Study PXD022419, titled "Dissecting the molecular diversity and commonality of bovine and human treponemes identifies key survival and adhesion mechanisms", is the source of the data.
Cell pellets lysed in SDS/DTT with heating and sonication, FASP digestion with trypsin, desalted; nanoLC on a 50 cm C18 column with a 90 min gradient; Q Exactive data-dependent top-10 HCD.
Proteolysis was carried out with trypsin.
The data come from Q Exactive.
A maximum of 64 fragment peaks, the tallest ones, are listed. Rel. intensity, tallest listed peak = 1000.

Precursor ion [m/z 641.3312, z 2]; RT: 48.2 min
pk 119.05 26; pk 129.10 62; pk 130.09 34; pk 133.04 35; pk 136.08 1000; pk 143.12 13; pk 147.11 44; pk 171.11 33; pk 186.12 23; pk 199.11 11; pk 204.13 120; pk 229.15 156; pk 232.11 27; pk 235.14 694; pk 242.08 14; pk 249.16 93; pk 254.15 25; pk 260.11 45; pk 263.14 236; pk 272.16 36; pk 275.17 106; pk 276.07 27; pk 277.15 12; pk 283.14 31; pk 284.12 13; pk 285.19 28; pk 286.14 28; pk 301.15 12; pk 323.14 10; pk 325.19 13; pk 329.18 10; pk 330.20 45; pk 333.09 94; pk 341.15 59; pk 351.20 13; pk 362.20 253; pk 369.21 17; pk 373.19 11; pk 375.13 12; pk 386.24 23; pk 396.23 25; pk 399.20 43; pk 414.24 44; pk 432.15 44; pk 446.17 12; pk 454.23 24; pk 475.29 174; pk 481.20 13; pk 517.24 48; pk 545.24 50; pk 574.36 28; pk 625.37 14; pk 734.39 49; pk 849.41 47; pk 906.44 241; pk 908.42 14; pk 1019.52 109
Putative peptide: VYLGDC(cam)VLSAGK, confident, 99%
Mods: carbamidomethylation on C6
Molecular formula: C56H92N14O18S
Matched intensity: 83%
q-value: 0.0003
Precursor neutral mass: 1280.648 Da
Fragment ions:
mz,ion
129.10,y1-H2O
130.09,y1-NH3
133.04,imm C(cam)
136.08,imm Y
143.12,LG-CO internal
147.11,y1
171.11,LG internal
186.12,y2-H2O
204.13,y2
232.11,C(cam)V-CO internal
235.14,a2
249.16,YL-CO internal
254.15,LSA-H2O internal
260.11,C(cam)V internal
263.14,b2
272.16,LSA internal
275.17,y3
276.07,DC(cam) internal
277.15,YL internal
286.14,LGD internal
329.18,LSAG internal
333.09,GDC(cam) internal
362.20,y4
373.19,C(cam)VL internal
375.13,DC(cam)V internal
432.15,GDC(cam)V internal
475.29,y5
574.36,y6
734.39,y7
849.41,y8
906.44,y9
1019.52,y10